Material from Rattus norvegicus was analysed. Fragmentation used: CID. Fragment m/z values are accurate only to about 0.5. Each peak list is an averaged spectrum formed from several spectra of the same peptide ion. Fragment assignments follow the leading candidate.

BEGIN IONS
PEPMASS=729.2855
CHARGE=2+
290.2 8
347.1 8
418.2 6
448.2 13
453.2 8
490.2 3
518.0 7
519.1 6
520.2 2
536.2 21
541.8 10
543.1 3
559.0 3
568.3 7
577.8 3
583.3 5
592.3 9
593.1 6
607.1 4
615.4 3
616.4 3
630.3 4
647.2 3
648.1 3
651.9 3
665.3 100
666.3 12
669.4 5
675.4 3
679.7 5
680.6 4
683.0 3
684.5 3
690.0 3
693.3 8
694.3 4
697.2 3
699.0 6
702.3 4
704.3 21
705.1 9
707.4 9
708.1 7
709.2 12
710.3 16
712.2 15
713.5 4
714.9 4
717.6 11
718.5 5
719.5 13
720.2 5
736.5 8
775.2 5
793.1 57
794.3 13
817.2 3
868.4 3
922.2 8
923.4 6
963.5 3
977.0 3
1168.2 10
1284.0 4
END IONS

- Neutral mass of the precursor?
  1456.556 Da, found by subtracting 1.00728 from the m/z and multiplying the difference by 2.

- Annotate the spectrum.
  290.2,y2 +DR
453.2,y3 +Y
568.3,y4 +D
665.3,y5 +P
736.5,y6 +A
922.2,y8 +GE
541.8,y9++ +C(cam)
592.3,y10++ +T
536.2,b4
793.1,b7 +GEA
1168.2,b10 +PDY
647.2,y5-H2O
704.3,b6-H2O
775.2,b7-H2O
666.3,y5 M+1

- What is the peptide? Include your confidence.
  Q(pyro)YTC(cam)GEAPDYDR
Confidence: 99%

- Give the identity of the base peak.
  Peak m/z 665.3 -> y5: the last 5 residues (PDYDR), charge 1+.

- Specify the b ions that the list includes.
  b4, b7 and b10.

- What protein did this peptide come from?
  Glutathione S-transferase Mu 5 (Gstm5, Q9Z1B2), residues 36 to 47.